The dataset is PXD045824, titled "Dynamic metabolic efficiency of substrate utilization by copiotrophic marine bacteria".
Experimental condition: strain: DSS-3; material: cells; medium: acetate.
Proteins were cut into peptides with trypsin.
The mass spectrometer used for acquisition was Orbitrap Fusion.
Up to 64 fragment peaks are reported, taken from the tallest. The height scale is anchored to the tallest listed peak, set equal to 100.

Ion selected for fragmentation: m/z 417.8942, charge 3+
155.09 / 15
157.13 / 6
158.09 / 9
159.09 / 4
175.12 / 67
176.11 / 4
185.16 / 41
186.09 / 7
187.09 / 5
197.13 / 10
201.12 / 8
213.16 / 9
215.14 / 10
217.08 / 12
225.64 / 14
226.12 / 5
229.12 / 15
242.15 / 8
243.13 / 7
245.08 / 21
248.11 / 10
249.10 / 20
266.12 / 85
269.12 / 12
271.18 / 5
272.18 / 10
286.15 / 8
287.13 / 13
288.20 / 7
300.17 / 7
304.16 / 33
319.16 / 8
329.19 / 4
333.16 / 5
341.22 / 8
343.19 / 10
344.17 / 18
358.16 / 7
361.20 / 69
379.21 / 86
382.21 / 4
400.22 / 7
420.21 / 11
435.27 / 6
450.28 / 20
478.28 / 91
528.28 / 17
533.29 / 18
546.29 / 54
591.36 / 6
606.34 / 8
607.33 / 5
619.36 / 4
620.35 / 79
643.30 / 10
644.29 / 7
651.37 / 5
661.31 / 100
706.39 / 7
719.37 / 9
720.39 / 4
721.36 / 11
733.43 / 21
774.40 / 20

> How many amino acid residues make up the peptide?
10 residues long.

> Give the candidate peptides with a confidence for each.
HQLVIDELER - confident

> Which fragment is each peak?
- 175.12: y1+
- 304.16: y2+
- 546.29: y4+
- 661.31: y5+
- 774.40: y6+
- 266.12: b2+
- 379.21: b3+
- 478.28: b4+
- 591.36: b5+
- 706.39: b6+
- 158.09: y1-NH3+
- 286.15: y2-H2O+
- 287.13: y2-NH3+
- 400.22: y3-NH3+
- 528.28: y4-H2O+
- 643.30: y5-H2O+
- 644.29: y5-NH3+
- 248.11: b2-H2O+
- 249.10: b2-NH3+
- 361.20: b3-H2O+
- 450.28: a4+
- 185.16: int(LV-CO)
- 201.12: int(ID-CO)
- 213.16: int(LV)
- 215.14: int(EL-CO)
- 217.08: int(DE-CO)
- 229.12: int(ID)
- 242.15: int(QL)
- 243.13: int(EL)
- 245.08: int(DE)
- 341.22: int(QLV)
- 358.16: int(IDE)

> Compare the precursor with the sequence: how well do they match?
The expected m/z is 417.8946, making the error -0.9 ppm.

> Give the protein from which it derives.
Glutamate dehydrogenase (SPO1743, Q5LSM4, Ruegeria pomeroyi), residues 389 to 398.

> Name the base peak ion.
m/z 661.31 is assigned as y5+, that is, the last 5 residues (DELER), charge 1+.